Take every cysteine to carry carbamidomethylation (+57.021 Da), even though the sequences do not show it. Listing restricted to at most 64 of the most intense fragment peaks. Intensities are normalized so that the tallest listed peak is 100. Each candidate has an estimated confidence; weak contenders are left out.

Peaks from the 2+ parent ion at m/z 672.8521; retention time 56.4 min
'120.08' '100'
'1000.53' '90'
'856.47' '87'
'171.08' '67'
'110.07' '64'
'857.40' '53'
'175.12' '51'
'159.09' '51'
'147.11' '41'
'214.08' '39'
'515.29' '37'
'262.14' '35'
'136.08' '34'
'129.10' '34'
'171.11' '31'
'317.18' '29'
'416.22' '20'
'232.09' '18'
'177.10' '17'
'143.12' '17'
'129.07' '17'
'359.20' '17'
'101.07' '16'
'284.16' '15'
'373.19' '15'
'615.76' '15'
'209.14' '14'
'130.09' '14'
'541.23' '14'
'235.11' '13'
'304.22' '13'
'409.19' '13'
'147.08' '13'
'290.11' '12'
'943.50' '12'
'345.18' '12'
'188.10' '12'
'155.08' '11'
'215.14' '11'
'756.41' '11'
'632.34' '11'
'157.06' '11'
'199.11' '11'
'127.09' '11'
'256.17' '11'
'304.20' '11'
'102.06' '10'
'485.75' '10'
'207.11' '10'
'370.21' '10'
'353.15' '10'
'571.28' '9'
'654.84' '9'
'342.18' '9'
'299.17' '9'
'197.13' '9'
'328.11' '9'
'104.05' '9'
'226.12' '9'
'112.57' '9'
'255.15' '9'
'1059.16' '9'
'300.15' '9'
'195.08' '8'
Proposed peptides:
1) SSGLGSPMIVGSPR, high
Elemental formula: C56H97N17O19S
Theoretical neutral mass: 1343.6867 Da
Backbone bonds with an ion: 8 of 13
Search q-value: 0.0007
Protein: Myeloid-associated differentiation marker (MYADM, Q96S97)
Location: 17-30
Taxon: Homo sapiens
Termini: one end was not made by the enzyme
Residues the ladder does not order: S1-G3, P7-I9, S12-P13
Peak identities: {"y10": 1000.53, "y8": 856.47, "y1": 175.12, "b3-H2O": 214.08, "y5": 515.29, "a4": 317.18, "y4": 416.22, "b3": 232.09, "y3": 359.20, "a2": 147.08, "y9": 943.50, "b4": 345.18, "b2-H2O": 157.06, "PMI internal": 342.18, "Imm-M": 104.05, "y2-NH3": 255.15}

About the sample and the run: The sample material stems from Homo sapiens. Conditions of this sample: material: brain microvessels; extract: tryptic peptides (FASP). Enzyme: trypsin. Acquired on Q Exactive HF with HCD.